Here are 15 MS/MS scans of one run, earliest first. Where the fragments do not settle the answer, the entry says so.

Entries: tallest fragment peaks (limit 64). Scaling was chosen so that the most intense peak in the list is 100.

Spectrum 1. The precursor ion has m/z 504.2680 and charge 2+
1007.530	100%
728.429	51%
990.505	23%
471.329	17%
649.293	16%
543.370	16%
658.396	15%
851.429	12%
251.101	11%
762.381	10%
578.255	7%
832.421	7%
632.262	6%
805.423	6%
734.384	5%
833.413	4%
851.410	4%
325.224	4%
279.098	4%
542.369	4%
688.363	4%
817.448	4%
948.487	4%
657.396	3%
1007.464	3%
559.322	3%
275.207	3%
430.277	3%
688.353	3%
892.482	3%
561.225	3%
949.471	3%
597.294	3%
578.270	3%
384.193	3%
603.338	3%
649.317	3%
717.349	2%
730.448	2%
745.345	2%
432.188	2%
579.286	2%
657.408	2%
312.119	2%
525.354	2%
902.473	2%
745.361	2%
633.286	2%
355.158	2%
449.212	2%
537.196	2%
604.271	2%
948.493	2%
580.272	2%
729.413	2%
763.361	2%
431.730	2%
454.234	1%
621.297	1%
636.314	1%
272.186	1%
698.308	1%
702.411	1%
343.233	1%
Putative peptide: GYEVEAIAR
Conf.: favoured
Not ruled out: DYADAPVKK at M+1 (outside chance)
More than one peptide fits the precursor and some of the fragments.
What each peak is, taking the likeliest candidate:
  430.277 y4
  449.212 b4
  559.322 y5
  578.255 b5
  621.297 a6
  649.293 b6
  658.396 y6
  734.384 a7
  762.381 b7
  805.423 a8
  833.413 b8
  1007.530 p

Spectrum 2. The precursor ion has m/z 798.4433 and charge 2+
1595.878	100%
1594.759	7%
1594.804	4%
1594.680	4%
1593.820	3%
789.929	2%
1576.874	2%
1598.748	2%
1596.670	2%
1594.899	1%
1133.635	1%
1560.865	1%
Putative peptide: RVIVSTYQSVTGTGK
Conf.: uncertain
Not ruled out: none in contention
What each peak is:
  789.929 p-NH3++
  1133.635 b10
  1595.878 p

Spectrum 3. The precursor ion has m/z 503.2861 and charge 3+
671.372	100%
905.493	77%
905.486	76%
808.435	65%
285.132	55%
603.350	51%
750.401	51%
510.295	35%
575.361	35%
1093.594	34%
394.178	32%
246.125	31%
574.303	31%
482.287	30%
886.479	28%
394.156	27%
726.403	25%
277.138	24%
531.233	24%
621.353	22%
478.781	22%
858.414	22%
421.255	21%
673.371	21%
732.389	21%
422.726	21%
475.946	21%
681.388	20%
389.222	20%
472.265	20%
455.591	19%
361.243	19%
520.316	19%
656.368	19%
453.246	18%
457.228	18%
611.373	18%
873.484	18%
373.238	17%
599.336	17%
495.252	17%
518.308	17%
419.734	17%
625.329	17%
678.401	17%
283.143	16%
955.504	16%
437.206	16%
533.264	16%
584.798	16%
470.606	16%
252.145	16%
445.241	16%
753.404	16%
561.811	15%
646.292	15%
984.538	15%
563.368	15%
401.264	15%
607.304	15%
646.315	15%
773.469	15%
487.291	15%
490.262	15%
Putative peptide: M(ox)KTILPHFYTLK
Conf.: secure
Not ruled out: none in contention
Calculated monoisotopic mass: 1506.8269 Da | Cleavages seen: 6 of 11 | Protein: 3-hydroxyacyl-ACP dehydratase (D1632_00775, A0A3M7LEU7) | Order taken from the database: M1-I4, T10-K12
What each peak is:
  361.243 y3
  453.246 y7++
  472.265 b4-H2O
  490.262 b4
  574.303 b9++
  575.361 a5
  603.350 b5
  671.372 y5
  773.469 b7-CH4SO
  808.435 y6
  905.486 y7
  984.538 b8

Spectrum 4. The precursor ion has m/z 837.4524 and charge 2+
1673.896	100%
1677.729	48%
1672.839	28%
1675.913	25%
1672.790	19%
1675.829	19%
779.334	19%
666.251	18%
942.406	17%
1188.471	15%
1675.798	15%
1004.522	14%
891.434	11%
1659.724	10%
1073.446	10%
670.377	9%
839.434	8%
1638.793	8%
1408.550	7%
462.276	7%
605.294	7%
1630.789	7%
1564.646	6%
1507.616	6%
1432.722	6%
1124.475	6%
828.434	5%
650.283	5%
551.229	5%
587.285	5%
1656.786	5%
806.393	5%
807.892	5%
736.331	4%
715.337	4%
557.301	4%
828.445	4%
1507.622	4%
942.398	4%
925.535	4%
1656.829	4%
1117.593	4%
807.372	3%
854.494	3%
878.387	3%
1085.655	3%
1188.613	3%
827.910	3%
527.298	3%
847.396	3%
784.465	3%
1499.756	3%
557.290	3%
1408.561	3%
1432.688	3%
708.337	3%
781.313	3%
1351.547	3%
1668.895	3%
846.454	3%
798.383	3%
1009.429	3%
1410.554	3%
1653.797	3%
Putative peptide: IKDEAIIAAVEMSQR
Conf.: probable
Not ruled out: none in contention
Calculated monoisotopic mass: 1672.8818 Da | Cleavages seen: 8 of 14 | Protein: Chaperone protein ClpB (clpB, A0A3M7TD61) | Order taken from the database: I1-K2, D3-A5, E11-Q14
What each peak is:
  557.290 b5
  650.283 y5
  670.377 b6
  708.337 y13-NH3++
  828.445 p-H2O++
  854.494 b8
  891.434 y8
  925.535 b9
  1004.522 y9
  1117.593 y10
  1432.722 y13
  1499.756 b14

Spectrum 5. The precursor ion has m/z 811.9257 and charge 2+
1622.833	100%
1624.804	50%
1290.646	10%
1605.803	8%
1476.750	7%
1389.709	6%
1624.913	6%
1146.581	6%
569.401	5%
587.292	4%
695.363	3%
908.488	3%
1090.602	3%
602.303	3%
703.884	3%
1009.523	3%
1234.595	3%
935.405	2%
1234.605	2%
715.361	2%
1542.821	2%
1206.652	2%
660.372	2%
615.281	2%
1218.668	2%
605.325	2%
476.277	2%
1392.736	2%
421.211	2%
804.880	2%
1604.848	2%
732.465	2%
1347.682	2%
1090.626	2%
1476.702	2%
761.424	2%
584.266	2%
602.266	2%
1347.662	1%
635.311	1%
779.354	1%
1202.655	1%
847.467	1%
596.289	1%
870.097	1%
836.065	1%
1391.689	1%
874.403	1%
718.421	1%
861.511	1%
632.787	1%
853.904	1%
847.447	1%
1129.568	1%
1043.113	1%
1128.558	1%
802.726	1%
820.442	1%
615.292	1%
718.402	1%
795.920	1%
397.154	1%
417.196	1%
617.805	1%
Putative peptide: SESLGQLFRSEIEK
Conf.: probable
Not ruled out: none in contention
Calculated monoisotopic mass: 1621.8312 Da | Cleavages seen: 10 of 13 | Protein: ornithine aminotransferase (rocD, A0A3M7TM28) | Order taken from the database: S1-E2, G5-Q6, S10-E11
What each peak is:
  417.196 b4
  584.266 b6-H2O
  602.266 b6
  605.325 y5
  617.805 b11++
  660.372 y11++
  695.363 y12-NH3++
  703.884 y12++
  715.361 b7
  761.424 y6
  908.488 y7
  1206.652 y10
  1234.605 b11
  1347.682 b12
  1389.709 y12-NH3
  1476.750 b13
  1622.833 p
Apparently also in the isolation window: EYIQTQEYPLVIK [z=2] - y5 569.401, y6 732.465, y7 861.511, y10 1218.668

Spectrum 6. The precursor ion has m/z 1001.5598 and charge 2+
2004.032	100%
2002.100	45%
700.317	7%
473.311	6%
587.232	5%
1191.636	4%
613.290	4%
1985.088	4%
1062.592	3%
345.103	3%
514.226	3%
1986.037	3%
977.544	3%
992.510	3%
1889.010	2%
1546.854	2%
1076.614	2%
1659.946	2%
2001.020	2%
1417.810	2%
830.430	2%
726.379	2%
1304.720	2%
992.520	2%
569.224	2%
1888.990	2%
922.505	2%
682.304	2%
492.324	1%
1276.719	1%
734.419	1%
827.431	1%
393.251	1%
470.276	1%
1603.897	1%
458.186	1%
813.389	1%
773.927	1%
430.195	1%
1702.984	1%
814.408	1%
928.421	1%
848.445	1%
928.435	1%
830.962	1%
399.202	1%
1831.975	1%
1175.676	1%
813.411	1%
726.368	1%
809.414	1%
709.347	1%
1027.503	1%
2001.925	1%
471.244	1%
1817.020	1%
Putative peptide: NANVDVITLGQYLQPTKK
Conf.: probable
Not ruled out: none in contention
Calculated monoisotopic mass: 2001.0895 Da | Cleavages seen: 9 of 17 | Protein: Lipoyl synthase (lipA, A0A3M7L7M3) | Order taken from the database: N1-A2, G10-Q14, P15-K18
What each peak is:
  399.202 b4
  473.311 y4
  514.226 b5
  613.290 b6
  709.347 b7-NH3
  726.379 b7
  809.414 b8-H2O
  827.431 b8
  922.505 b9-H2O
  1062.592 y9
  1175.676 y10
  1276.719 y11
  1603.897 y14
  1702.984 y15
  1817.020 y16
  2002.100 p
Apparently also in the isolation window: DGGDIELIDVKDNQVFVK [z=2] - b4 345.103, y3 393.251, b5 458.186, b6 587.232, b7 700.317, y6 734.419, b9 928.421, y8 977.544, y9 1076.614, y10 1191.636, y11 1304.720, y12 1417.810, y13 1546.854, y16 1831.975, y17 1889.010

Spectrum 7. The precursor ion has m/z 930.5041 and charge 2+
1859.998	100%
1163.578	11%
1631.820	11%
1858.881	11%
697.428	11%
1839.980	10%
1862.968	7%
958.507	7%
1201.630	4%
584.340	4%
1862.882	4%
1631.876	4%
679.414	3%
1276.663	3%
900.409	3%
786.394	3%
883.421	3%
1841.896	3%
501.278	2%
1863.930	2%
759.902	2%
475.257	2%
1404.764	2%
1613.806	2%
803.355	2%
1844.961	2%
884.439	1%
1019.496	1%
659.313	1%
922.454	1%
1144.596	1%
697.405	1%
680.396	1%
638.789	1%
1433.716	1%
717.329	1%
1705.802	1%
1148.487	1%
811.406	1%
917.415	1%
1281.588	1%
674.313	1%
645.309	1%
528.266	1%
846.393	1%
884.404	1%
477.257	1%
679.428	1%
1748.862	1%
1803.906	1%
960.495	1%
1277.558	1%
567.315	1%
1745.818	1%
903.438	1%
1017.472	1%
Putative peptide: EVLNKLPMEFAIEAQK
Conf.: probable
Not ruled out: none in contention
Calculated monoisotopic mass: 1858.9863 Da | Cleavages seen: 7 of 15 | Protein: Fe-S cluster assembly protein SufB (sufB, A0A3M7LDS8) | Order taken from the database: E1-V2, P7-F10, A11-I12, E13-K16
What each peak is:
  475.257 y4
  567.315 b5-NH3
  584.340 b5
  679.414 b6-H2O
  680.396 b6-NH3
  697.428 b6
  759.902 y13++
  1163.578 y10
  1201.630 b10
  1276.663 y11
  1404.764 y12
  1631.876 y14
  1859.998 p

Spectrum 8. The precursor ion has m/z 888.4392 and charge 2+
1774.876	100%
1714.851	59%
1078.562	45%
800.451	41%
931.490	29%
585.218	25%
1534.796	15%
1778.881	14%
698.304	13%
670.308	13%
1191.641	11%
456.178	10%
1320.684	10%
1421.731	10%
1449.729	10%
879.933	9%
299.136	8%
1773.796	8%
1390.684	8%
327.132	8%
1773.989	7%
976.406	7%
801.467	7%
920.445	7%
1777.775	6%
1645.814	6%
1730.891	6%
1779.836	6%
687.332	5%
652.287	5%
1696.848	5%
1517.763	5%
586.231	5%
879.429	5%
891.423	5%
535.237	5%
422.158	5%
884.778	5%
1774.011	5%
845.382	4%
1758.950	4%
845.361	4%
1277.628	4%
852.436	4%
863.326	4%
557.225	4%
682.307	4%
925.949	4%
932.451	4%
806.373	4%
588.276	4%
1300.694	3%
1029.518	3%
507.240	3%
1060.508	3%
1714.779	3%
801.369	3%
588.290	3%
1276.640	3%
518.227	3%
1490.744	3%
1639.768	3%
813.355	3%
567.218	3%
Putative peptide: YYEEIFMPNSELIK
Conf.: probable
Not ruled out: none in contention
Calculated monoisotopic mass: 1774.8488 Da | Cleavages seen: 6 of 13 | Order taken from the database: P8-K14
What each peak is:
  299.136 a2
  327.132 b2
  422.158 internal YEE
  456.178 b3
  535.237 internal YEEI
  557.225 a4
  585.218 b4
  670.308 a5
  698.304 b5
  800.451 y7
  845.361 b6
  879.429 p-H2O++
  879.933 p-H2O++ isotope
  931.490 y8
  976.406 b7
  1078.562 y9
  1191.641 y10
  1320.684 y11
  1449.729 y12

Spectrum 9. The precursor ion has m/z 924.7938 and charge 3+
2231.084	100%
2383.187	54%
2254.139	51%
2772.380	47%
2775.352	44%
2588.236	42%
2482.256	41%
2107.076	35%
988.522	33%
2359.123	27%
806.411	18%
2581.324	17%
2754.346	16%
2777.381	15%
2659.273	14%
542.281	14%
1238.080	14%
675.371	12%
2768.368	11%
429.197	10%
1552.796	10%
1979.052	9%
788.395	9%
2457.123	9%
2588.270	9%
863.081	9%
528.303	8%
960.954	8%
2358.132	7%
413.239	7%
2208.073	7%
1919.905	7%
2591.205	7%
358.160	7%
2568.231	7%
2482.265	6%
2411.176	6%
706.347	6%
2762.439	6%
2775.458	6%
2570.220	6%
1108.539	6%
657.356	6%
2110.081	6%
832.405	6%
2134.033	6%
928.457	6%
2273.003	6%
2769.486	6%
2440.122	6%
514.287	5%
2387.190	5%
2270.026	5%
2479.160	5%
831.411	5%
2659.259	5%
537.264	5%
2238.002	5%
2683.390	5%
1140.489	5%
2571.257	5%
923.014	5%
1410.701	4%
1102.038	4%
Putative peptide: LAIDEPTLNM(ox)TFSINNSPFFGKDGK
Conf.: probable
Not ruled out: none in contention
Calculated monoisotopic mass: 2771.3476 Da | Cleavages seen: 8 of 24 | Protein: Large ribosomal subunit assembly factor BipA (typA, A0A3M7TIZ1) | Order taken from the database: T7-L8, N9-F12, S13-K25
What each peak is:
  358.160 internal IDE
  413.239 b4
  429.197 internal AIDE
  514.287 a5
  542.281 b5
  1238.080 y22++
  1410.701 y13
  1919.905 y17
  2134.033 y19
  2231.084 y20
  2457.123 y22-H2O
  2570.220 y23-H2O
  2588.236 y23
  2659.273 y24

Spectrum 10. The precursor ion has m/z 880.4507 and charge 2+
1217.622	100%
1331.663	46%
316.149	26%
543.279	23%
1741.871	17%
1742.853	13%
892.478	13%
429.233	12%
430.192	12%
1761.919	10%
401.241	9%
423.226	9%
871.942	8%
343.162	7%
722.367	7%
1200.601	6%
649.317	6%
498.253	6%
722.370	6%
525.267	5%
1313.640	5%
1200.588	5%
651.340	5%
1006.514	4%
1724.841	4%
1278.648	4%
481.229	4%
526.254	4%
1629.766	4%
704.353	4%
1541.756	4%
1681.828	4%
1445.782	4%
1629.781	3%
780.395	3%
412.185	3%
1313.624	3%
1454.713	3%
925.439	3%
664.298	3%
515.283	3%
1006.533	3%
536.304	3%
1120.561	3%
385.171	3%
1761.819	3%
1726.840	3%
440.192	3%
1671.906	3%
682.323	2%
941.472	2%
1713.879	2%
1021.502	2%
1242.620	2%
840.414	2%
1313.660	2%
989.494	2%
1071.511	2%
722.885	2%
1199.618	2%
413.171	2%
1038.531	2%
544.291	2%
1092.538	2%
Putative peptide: SLDINPNNGLADLFEK
Conf.: secure
Not ruled out: none in contention
Calculated monoisotopic mass: 1758.8788 Da | Cleavages seen: 12 of 15 | Protein: Isocitrate dehydrogenase [NADP] (D1632_09180, A0A3M7LB53) | Order taken from the database: S1-L2, F14-K16
What each peak is:
  316.149 b3
  343.162 internal DIN
  401.241 a4
  423.226 y3
  429.233 b4
  440.192 internal NPNN
  515.283 a5
  525.267 b5-H2O
  526.254 b5-NH3
  536.304 y4
  543.279 b5
  651.340 y5
  704.353 y6-H2O
  722.370 y6
  722.885 y13++
  780.395 y14++
  871.942 p-NH3++
  892.478 y8
  925.439 b9
  989.494 y9-NH3
  1006.514 y9
  1021.502 b10-NH3
  1038.531 b10
  1092.538 b11-NH3
  1120.561 y10
  1199.618 y11-H2O
  1200.588 y11-NH3
  1217.622 y11
  1313.640 y12-H2O
  1331.663 y12
  1541.756 y14-H2O

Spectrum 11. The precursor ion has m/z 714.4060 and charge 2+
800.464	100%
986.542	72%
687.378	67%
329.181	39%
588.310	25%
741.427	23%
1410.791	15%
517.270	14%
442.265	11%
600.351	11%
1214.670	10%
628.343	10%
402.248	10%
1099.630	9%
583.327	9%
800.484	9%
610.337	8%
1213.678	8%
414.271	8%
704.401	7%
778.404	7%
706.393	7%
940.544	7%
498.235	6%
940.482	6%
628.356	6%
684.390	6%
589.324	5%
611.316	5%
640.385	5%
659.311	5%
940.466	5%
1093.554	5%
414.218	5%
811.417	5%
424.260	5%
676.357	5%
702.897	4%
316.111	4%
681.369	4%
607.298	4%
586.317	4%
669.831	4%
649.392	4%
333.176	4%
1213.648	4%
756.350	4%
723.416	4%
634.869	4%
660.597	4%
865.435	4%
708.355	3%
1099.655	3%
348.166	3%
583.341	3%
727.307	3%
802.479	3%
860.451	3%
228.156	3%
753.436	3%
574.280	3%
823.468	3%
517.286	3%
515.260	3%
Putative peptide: TLNLWIVADNLR
Conf.: secure
Not ruled out: none in contention
Calculated monoisotopic mass: 1426.7932 Da | Cleavages seen: 8 of 11 | Protein: Aspartate-semialdehyde dehydrogenase (asd, A0A3M7TC53) | Order taken from the database: T1-L2, N10-R12
What each peak is:
  329.181 b3
  402.248 y3
  414.271 a4
  424.260 b4-H2O
  442.265 b4
  517.270 y4
  588.310 y5
  600.351 a5
  610.337 b5-H2O
  611.316 b5-NH3
  628.343 b5
  687.378 y6
  723.416 b6-H2O
  741.427 b6
  800.464 y7
  823.468 b7-NH3
  986.542 y8
  1099.630 y9
  1213.678 y10

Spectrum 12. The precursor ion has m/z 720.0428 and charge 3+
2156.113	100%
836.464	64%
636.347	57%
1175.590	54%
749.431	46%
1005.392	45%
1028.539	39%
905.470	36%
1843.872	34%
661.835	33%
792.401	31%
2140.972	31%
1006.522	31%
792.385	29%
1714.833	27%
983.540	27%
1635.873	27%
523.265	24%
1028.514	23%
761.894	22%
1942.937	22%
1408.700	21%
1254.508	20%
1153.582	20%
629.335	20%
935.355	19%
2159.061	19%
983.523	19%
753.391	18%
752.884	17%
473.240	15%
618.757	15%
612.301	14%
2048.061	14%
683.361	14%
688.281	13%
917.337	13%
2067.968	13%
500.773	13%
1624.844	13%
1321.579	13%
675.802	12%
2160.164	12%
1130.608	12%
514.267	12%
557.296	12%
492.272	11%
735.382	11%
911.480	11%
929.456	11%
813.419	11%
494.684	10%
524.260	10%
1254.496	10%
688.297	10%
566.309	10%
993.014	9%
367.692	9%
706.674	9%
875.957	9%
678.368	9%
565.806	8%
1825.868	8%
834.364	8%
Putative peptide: KKEEELGDVFFSLINYAR
Conf.: probable
Not ruled out: none in contention
Calculated monoisotopic mass: 2157.1106 Da | Cleavages seen: 7 of 17 | Order taken from the database: K1-D8, N15-R18
What each peak is:
  492.272 y8++
  523.265 y4
  557.296 y9-NH3++
  565.806 y9++
  566.309 y9++ isotope
  636.347 y5
  661.835 b11++
  749.431 y6
  752.884 b13-H2O++
  753.391 b13-NH3++
  761.894 b13++
  813.419 y14-H2O++
  836.464 y7
  929.456 b8
  983.523 y8
  1006.522 y17-H2O++
  1028.514 b9
  1130.608 y9
  1175.590 b10
  1635.873 b14

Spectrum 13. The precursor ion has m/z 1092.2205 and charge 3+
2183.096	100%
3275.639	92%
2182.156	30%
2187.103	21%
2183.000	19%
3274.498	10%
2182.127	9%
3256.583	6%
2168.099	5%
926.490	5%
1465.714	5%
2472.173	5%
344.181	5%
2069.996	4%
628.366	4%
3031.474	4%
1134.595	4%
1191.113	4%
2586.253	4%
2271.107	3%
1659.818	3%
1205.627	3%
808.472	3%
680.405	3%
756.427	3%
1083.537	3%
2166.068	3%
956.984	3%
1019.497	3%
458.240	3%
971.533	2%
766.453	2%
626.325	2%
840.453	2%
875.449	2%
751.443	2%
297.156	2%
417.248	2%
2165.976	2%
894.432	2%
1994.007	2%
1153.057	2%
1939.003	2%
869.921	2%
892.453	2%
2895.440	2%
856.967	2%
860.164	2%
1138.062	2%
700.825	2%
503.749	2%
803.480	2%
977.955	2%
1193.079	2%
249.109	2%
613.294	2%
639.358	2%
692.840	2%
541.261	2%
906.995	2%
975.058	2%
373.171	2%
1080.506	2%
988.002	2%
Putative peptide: FKDVSLLSNISYEEAIEMAYYGASVIHPK
Conf.: probable
Not ruled out: none in contention
Calculated monoisotopic mass: 3273.6268 Da | Cleavages seen: 12 of 28 | Protein: Aspartokinase (D1632_07525, A0A3M7LBW8) | Order taken from the database: F1-L7, I10-I16, S24-H27, P28-K29
What each peak is:
  680.405 y6
  751.443 y7
  803.480 b7
  808.472 y8
  971.533 y9
  1134.595 y10
  1193.079 y21++
  1205.627 y11
  1465.714 y13
  1939.003 b17
  2069.996 b18
  2271.107 y20
  2472.173 y22
  3031.474 b27

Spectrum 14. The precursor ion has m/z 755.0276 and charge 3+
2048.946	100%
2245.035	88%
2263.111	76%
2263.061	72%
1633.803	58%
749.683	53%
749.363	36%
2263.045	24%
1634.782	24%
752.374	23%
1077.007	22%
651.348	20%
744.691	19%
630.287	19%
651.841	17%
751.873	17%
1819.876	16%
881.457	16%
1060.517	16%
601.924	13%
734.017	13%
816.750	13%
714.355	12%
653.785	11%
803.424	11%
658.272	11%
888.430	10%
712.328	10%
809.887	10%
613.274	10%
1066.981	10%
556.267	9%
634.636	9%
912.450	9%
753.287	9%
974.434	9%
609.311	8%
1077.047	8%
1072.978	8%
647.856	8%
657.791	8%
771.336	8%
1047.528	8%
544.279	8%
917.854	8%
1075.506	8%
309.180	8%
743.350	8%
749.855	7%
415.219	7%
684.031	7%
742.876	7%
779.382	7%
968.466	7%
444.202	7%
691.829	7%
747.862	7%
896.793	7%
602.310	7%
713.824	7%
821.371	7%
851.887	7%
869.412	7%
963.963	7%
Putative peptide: LTDNWMNSVDHILDEYLGK
Conf.: probable
Not ruled out: none in contention
Calculated monoisotopic mass: 2262.0627 Da | Cleavages seen: 7 of 18 | Protein: Aminopeptidase (D1632_08475, A0A3M7LC71) | Order taken from the database: D3-N4, N7-S8, V9-I12, L13-K19
What each peak is:
  444.202 b4
  630.287 b5
  651.348 y11++
  713.824 b12++
  742.876 y13-H2O++
  743.350 y13-NH3++
  749.363 p-NH3+++
  751.873 y13++
  752.374 y13++ isotope
  1066.981 y18-NH3++
  1075.506 y18++
  1633.803 y14
  1819.876 y15
  2048.946 y17

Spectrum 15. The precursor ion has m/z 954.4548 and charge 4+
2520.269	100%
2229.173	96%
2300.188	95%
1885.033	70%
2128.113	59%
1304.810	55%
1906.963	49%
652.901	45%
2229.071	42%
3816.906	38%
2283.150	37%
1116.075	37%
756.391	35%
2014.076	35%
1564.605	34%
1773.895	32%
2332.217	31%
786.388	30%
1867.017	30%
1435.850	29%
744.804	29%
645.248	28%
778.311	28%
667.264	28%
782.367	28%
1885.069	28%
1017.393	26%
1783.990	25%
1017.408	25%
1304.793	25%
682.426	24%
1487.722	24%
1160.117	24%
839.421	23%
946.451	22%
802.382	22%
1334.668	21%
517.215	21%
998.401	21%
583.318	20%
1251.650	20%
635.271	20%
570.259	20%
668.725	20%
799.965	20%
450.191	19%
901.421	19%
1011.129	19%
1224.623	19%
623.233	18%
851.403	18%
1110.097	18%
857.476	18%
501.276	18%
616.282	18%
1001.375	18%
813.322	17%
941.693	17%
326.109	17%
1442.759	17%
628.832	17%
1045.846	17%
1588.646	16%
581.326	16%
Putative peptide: ANAQGAGDQGM(ox)MFGYATNETANYMPLALDLAHTILK
Conf.: probable
Not ruled out: none in contention
Calculated monoisotopic mass: 3813.7801 Da | Cleavages seen: 13 of 35 | Protein: S-adenosylmethionine synthase (metK, A0A3M7LEA7) | Order taken from the database: A1-G7, D8-M11, M12-F13, G14-Y15, A21-N22, P25-L30, A31-K36
What each peak is:
  570.259 b7
  652.901 y12++
  682.426 y6
  799.965 y14++
  1017.408 b11
  1251.650 y23-H2O++
  1304.793 y12
  1435.850 y13
  1783.990 y16
  1867.017 y17-H2O
  1885.033 y17
  2014.076 y18
  2128.113 y19
  2229.173 y20
  2283.150 y21-NH3
  2300.188 y21
  2520.269 y23

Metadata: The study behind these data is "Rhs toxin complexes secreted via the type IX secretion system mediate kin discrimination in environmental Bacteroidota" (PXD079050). The sample derives from Chryseobacterium nematophagum. Experimental condition: material: culture supernatant (secreted proteins); time: overnight culture; extract: TCA precipitation. Digestion was done with trypsin. MS used: timsTOF HT.